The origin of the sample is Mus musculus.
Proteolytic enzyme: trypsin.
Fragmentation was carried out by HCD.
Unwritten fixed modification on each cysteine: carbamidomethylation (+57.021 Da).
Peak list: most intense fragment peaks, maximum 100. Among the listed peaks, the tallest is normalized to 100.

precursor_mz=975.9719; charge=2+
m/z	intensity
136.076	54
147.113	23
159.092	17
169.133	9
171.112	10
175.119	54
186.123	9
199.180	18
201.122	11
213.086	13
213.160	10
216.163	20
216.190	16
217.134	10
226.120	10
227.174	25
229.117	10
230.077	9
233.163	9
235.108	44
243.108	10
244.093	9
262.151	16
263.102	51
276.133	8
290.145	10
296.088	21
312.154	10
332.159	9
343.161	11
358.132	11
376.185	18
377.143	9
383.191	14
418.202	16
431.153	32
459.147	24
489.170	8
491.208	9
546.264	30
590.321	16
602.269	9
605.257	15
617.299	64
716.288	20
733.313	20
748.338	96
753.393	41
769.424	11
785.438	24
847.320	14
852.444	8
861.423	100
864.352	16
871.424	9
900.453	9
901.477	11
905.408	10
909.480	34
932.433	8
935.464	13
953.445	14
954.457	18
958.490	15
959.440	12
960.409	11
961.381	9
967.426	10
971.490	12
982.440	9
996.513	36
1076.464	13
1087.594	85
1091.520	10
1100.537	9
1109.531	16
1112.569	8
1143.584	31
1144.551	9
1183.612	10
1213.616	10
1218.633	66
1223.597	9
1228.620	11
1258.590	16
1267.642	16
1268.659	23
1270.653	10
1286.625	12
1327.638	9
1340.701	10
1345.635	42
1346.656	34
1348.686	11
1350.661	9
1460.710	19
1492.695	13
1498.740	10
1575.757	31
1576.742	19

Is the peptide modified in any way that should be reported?
None to report.

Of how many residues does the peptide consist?
The peptide is 16 residues long.

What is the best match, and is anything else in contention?
DFIDNQMLLLMAQQDR
Match confidence: very strong
Lower-ranked matches: none in contention

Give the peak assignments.
175.119 y1; 290.145 y2; 418.202 y3; 546.264 y4; 617.299 y5; 748.338 y6; 861.423 y7; 1087.594 y9; 1218.633 y10; 1575.757 y13; 263.102 b2; 376.185 b3; 491.208 b4; 605.257 b5; 733.313 b6; 864.352 b7; 716.288 b6-NH3; 847.320 b7-NH3; 960.409 b8-NH3; 235.108 a2; 199.180 int. LL-CO; 201.122 int. ID-CO; 227.174 int. LL; 229.117 int. ID; 230.077 int. DN; 243.108 int. NQ; 244.093 int. QD; 343.161 int. IDN; 358.132 int. DNQ